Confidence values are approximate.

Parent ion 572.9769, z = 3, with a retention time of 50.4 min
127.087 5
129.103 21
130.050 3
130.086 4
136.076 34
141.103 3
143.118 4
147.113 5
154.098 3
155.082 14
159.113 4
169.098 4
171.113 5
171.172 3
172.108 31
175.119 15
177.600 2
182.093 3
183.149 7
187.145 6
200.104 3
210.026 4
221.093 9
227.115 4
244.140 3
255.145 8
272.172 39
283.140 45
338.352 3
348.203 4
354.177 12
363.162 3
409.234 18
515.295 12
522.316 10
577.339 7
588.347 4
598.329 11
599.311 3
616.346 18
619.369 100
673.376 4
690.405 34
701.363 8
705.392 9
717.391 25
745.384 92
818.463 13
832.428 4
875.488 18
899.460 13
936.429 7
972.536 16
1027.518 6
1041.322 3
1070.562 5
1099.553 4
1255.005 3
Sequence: SRTGLTEPGQAPLHPR
Confidence in the match: very strong, 99%
Theoretical neutral mass: 1715.9067 Da
Matched intensity: 78%
From protein: Treble clef zinc finger domain-containing protein (LtaPh_1803400, A0A640KEX0)
Location: 188-203
Residues whose order the peaks leave open: S1-R2, T3-L5
Fragment ions:
- internal PG-CO, 127.09
- internal AP-CO, 141.10
- internal GL-CO, 143.12
- internal PG, 155.08
- internal AP, 169.10
- internal GL, 171.11
- internal QA-CO, 172.11
- y1, 175.12
- internal QA, 200.10
- b2-NH3, 227.12
- b2, 244.14
- y2-NH3, 255.15
- y2, 272.17
- internal PGQ, 283.14
- internal PLH, 348.20
- internal PGQA, 354.18
- y3, 409.23
- b5, 515.30
- y4, 522.32
- a6, 588.35
- b6-H2O, 598.33
- b6-NH3, 599.31
- b6, 616.35
- y5, 619.37
- y6-NH3, 673.38
- y6, 690.41
- a7, 717.39
- b7, 745.38
- y7, 818.46
- y8, 875.49
- b9, 899.46
- y9, 972.54
- b10, 1027.52

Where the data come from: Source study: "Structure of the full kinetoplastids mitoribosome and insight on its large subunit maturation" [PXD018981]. Organisms in this study: Leishmania tarentolae and Trypanosoma cruzi cruzi. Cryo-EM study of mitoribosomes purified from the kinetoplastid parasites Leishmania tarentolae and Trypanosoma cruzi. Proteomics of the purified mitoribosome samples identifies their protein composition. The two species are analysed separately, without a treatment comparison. The digest was prepared with trypsin. Instrument = Q Exactive; fragmentation = HCD.